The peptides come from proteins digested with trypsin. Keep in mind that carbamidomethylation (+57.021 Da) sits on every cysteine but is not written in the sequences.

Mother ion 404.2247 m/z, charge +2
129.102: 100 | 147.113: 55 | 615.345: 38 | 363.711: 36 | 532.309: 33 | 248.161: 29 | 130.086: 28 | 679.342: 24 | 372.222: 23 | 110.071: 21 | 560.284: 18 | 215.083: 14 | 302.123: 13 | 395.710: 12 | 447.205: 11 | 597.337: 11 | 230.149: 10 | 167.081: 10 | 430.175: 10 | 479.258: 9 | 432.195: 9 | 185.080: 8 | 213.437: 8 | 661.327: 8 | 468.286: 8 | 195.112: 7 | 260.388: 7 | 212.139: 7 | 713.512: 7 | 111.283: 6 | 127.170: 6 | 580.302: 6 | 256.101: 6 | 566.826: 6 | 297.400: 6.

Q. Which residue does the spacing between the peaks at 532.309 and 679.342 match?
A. That is a gap of 147.033, so it matches methionine (M) with oxidation (residue mass 147.035).

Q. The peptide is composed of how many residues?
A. Peptide length = 7 residues.

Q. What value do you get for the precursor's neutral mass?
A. Multiplying (m/z − 1.00728) by 2 gives a neutral mass of 806.435 Da.

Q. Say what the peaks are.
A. 147.113 is y1, 248.161 is y2, 532.309 is y5, 679.342 is y6, 447.205 is b4, 560.284 is b5, 661.327 is b6, 129.102 is y1-18, 130.086 is y1-17, 230.149 is y2-18, 615.345 is y6-64, 212.139 is b2-64, 430.175 is b4-17, 597.337 is b6-64, 372.222 is p-64^2+, 395.710 is p-17^2+

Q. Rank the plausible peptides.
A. KM[Oxidation]GNITK, firm

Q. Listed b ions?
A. b4, b5 and b6.